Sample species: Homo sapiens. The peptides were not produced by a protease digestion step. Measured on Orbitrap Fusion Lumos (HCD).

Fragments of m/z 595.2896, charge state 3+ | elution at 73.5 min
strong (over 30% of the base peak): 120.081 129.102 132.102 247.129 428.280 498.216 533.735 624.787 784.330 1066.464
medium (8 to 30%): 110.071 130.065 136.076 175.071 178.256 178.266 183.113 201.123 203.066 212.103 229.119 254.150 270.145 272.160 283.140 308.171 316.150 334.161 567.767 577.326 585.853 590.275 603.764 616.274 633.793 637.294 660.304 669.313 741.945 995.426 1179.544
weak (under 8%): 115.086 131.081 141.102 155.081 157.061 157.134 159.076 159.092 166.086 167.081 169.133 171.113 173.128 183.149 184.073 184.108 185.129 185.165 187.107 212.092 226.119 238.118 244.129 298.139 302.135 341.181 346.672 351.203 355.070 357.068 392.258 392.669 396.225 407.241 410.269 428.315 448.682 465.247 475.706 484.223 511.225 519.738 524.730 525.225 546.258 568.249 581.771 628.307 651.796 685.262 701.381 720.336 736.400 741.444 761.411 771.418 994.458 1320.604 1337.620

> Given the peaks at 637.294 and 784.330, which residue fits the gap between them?
The observed gap, 147.036, agrees with the residue mass of methionine (M) with oxidation, 147.035.

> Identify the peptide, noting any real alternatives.
VAHVDDM[Oxidation]PNALSALSDL
Posterior probability: 99%

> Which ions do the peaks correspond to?
132.102 -> y1; 247.129 -> y2; 334.161 -> y3; 171.113 -> b2; 308.171 -> b3; 407.241 -> b4; 637.294 -> b6; 784.330 -> b7; 392.669 -> b7²⁺; 995.426 -> b9; 498.216 -> b9²⁺; 1066.464 -> b10; 533.735 -> b10²⁺; 1179.544 -> b11; 590.275 -> b11²⁺; 633.793 -> b12²⁺; 1337.620 -> b13; 669.313 -> b13²⁺; 229.119 -> y2-H2O; 316.150 -> y3-H2O; 771.418 -> y8-H2O; 720.336 -> b7-CH4SO; 524.730 -> b10-H2O²⁺; 525.225 -> b10-NH3²⁺; 624.787 -> b12-H2O²⁺; 660.304 -> b13-H2O²⁺; 131.081 -> int. SA-CO; 157.134 -> int. AL-CO; 159.076 -> int. SA; 173.128 -> int. LS-CO; 175.071 -> int. SD-CO; 183.113 -> int. LS-H2O; 184.108 -> int. PN-CO; 185.129 -> int. AL; 201.123 -> int. LS; 203.066 -> int. SD; 212.103 -> int. PN; 254.150 -> int. ALS-H2O; 272.160 -> int. ALS; 283.140 -> int. PNA; 396.225 -> int. PNAL; 110.071 -> imm(H)

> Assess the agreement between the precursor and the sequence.
The mass error is +0.6 ppm, as the calculated m/z is 595.2892.

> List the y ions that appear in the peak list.
y1, y2 and y3.